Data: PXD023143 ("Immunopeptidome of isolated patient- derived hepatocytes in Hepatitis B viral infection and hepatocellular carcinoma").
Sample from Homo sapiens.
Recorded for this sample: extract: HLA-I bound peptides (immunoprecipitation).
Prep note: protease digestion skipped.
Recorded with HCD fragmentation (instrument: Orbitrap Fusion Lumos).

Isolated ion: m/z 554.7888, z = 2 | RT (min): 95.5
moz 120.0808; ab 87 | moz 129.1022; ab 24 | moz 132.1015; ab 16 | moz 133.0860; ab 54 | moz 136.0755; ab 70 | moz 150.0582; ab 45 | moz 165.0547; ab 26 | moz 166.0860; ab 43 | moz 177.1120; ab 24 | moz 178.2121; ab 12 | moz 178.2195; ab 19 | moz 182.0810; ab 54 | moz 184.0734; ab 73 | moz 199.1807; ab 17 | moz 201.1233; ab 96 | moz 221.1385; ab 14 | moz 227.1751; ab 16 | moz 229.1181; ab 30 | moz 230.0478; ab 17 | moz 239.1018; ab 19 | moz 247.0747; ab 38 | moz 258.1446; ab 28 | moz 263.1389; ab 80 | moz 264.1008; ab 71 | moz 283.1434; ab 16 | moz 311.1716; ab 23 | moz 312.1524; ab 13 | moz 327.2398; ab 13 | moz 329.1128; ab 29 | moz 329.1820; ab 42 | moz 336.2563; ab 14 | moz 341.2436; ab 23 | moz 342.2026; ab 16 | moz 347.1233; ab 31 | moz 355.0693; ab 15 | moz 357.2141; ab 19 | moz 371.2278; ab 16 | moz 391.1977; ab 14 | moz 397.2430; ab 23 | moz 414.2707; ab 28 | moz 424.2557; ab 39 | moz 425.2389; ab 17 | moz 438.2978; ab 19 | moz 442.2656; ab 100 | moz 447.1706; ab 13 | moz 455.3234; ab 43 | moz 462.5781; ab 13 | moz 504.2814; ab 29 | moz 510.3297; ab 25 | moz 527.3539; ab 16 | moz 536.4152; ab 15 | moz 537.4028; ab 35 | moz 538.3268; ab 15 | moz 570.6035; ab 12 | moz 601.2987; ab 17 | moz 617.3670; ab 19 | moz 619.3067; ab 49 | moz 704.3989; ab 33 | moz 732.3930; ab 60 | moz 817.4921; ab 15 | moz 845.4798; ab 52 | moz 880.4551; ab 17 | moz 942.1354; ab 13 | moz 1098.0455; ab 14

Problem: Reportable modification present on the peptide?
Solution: Nope.

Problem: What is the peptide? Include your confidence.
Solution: {"DLFKDIINM": "99%"}

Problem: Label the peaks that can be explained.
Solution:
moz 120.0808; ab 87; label immonium F | moz 129.1022; ab 24; label n/a | moz 132.1015; ab 16; label n/a | moz 133.0860; ab 54; label n/a | moz 136.0755; ab 70; label n/a | moz 150.0582; ab 45; label y1 | moz 165.0547; ab 26; label n/a | moz 166.0860; ab 43; label n/a | moz 177.1120; ab 24; label n/a | moz 178.2121; ab 12; label n/a | moz 178.2195; ab 19; label n/a | moz 182.0810; ab 54; label n/a | moz 184.0734; ab 73; label n/a | moz 199.1807; ab 17; label n/a | moz 201.1233; ab 96; label a2 | moz 221.1385; ab 14; label n/a | moz 227.1751; ab 16; label n/a | moz 229.1181; ab 30; label b2 | moz 230.0478; ab 17; label n/a | moz 239.1018; ab 19; label n/a | moz 247.0747; ab 38; label y2-NH3 | moz 258.1446; ab 28; label n/a | moz 263.1389; ab 80; label n/a | moz 264.1008; ab 71; label y2 | moz 283.1434; ab 16; label n/a | moz 311.1716; ab 23; label n/a | moz 312.1524; ab 13; label n/a | moz 327.2398; ab 13; label n/a | moz 329.1128; ab 29; label n/a | moz 329.1820; ab 42; label n/a | moz 336.2563; ab 14; label n/a | moz 341.2436; ab 23; label n/a | moz 342.2026; ab 16; label int. DII | moz 347.1233; ab 31; label n/a | moz 355.0693; ab 15; label n/a | moz 357.2141; ab 19; label int. KDI | moz 371.2278; ab 16; label n/a | moz 391.1977; ab 14; label int. FKD | moz 397.2430; ab 23; label n/a | moz 414.2707; ab 28; label n/a | moz 424.2557; ab 39; label n/a | moz 425.2389; ab 17; label n/a | moz 438.2978; ab 19; label n/a | moz 442.2656; ab 100; label n/a | moz 447.1706; ab 13; label n/a | moz 455.3234; ab 43; label n/a | moz 462.5781; ab 13; label n/a | moz 504.2814; ab 29; label b4 | moz 510.3297; ab 25; label n/a | moz 527.3539; ab 16; label n/a | moz 536.4152; ab 15; label n/a | moz 537.4028; ab 35; label n/a | moz 538.3268; ab 15; label n/a | moz 570.6035; ab 12; label n/a | moz 601.2987; ab 17; label b5-H2O | moz 617.3670; ab 19; label n/a | moz 619.3067; ab 49; label b5 | moz 704.3989; ab 33; label a6 | moz 732.3930; ab 60; label b6 | moz 817.4921; ab 15; label n/a | moz 845.4798; ab 52; label b7 | moz 880.4551; ab 17; label y7 | moz 942.1354; ab 13; label n/a | moz 1098.0455; ab 14; label n/a

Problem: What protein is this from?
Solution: Glycogen phosphorylase, liver form (PYGL, P06737), residues 757 to 765.

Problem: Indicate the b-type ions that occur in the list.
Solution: b2, b4, b5, b6 and b7.